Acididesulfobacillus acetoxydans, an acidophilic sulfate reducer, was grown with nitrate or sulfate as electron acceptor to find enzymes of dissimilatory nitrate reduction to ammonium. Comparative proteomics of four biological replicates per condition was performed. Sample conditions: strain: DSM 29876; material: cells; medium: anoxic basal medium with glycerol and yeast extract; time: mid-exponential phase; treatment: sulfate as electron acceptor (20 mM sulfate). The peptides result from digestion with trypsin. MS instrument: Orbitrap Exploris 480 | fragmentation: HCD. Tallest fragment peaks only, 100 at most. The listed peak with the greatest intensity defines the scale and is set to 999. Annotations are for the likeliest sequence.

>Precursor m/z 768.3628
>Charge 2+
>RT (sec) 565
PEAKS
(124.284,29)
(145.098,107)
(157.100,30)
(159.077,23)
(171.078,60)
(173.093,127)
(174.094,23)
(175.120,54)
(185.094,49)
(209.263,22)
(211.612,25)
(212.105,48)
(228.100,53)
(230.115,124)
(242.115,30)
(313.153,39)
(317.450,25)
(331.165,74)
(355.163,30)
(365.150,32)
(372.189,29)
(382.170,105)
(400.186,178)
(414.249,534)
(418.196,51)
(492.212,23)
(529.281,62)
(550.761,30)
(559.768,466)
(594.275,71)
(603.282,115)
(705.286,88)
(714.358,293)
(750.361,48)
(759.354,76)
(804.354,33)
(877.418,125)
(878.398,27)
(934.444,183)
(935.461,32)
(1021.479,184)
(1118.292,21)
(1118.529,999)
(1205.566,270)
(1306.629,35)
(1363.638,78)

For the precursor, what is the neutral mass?
Take the m/z, subtract 1.00728, multiply what remains by 2, and you get 1534.711 Da.

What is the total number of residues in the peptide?
Number of residues: 16.

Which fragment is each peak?
175.12,y1+ +R
414.25,y4+ +PAA
529.28,y5+ +D
714.36,y7+ +GQ
877.42,y8+ +Y
934.44,y9+ +G
1021.48,y10+ +S
1118.53,y11+ +P
559.77,y11++
1205.57,y12+ +S
603.28,y12++
1363.64,y14+ +GT
173.09,b2+ +TA
230.12,b3+ +G
331.17,b4+ +T
418.20,b5+ +S
550.76,y11-H2O++
594.28,y12-H2O++
212.11,b3-H2O+
313.15,b4-H2O+
400.19,b5-H2O+
804.35,b9-H2O+
145.10,a2+
759.35,parent-H2O++
157.10,internal-SP-CO
159.08,internal-GT
185.09,internal-SP
242.12,internal-PSG
355.16,internal-DPAA
365.15,internal-SGYG

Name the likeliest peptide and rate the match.
1) TAGTSPSGYGQDPAAR	99%